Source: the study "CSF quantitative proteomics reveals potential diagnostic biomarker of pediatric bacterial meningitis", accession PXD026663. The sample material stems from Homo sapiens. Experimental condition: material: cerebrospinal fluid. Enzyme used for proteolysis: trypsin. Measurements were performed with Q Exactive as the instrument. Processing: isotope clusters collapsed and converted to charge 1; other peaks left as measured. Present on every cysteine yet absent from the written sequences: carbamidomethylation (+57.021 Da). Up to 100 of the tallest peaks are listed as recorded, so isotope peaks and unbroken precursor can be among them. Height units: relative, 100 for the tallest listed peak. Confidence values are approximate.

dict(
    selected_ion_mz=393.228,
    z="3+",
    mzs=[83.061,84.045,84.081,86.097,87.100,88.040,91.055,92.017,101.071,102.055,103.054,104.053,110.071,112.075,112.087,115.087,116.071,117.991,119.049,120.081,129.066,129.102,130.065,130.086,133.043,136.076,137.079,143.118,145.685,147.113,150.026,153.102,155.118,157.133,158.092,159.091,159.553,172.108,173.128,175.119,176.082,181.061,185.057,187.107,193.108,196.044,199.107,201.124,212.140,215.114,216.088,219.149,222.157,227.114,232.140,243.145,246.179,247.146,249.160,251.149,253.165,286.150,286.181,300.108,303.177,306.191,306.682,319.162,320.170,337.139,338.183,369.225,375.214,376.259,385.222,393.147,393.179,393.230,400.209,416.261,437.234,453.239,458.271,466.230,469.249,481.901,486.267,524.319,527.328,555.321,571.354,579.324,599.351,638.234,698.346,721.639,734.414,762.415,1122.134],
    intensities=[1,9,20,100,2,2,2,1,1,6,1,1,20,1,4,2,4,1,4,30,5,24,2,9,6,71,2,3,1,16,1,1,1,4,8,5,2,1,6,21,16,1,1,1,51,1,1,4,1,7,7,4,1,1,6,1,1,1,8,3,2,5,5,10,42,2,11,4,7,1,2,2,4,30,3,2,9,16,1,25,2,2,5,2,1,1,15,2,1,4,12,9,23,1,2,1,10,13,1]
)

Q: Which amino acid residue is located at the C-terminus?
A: Arginine, symbol R.

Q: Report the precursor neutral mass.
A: First m/z − 1.00728, then × 3: 1176.662 Da.

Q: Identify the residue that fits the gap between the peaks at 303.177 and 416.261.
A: The gap is 113.084, which matches leucine or isoleucine (L/I), residue mass 113.084.

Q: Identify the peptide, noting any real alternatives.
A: IRDTLYIAGR
Posterior probability: 99%

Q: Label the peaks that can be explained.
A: 86.10 [L/I immonium], 136.08 [Y immonium], 303.18 [y3], 416.26 [y4], 599.35 [b5], 175.12 [y1], 393.23 [precursor+++], 486.27 [b4], 762.42 [b6], 571.35 [a5], 734.41 [a6], 579.32 [y5], 158.09 [y1-NH3], 215.11 [y2-NH3], 232.14 [y2], 458.27 [a4], 286.15 [y3-NH3], 129.07 [internal-AG], 112.09 [R-NH3 immonium], 385.22 [b3], 253.17 [b2-NH3], 137.08 [Y immonium 13C], 87.10 [L/I immonium 13C], 88.04 [D immonium], 101.07 [internal-AG-CO]